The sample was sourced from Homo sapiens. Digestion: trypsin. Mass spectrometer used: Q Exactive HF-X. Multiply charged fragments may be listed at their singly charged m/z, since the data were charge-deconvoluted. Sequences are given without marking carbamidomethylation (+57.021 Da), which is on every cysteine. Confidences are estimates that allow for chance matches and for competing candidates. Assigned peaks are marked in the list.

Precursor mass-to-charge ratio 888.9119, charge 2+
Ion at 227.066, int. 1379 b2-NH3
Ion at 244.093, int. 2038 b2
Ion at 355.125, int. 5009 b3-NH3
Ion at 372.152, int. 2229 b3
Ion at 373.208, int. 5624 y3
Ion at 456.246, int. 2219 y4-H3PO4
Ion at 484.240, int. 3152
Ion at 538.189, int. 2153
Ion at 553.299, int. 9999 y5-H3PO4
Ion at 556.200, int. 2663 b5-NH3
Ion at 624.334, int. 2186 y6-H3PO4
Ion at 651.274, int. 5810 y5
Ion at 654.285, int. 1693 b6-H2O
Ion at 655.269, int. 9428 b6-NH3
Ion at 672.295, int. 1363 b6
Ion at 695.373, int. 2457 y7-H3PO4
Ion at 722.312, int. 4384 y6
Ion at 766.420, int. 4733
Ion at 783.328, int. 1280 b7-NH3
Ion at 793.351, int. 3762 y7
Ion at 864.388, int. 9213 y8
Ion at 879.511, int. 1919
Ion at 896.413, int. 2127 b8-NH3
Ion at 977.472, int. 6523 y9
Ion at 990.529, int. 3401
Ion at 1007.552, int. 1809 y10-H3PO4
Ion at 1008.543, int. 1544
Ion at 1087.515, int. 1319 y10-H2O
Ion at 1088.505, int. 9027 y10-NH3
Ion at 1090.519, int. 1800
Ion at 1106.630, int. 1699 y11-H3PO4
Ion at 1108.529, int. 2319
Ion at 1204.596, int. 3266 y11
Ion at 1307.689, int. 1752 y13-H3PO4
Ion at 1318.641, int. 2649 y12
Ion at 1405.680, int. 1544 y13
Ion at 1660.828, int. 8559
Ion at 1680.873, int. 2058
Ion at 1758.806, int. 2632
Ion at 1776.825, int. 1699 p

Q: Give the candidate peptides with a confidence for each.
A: QDQSNVQIAAAPT[+79.9663]PEK [0.99]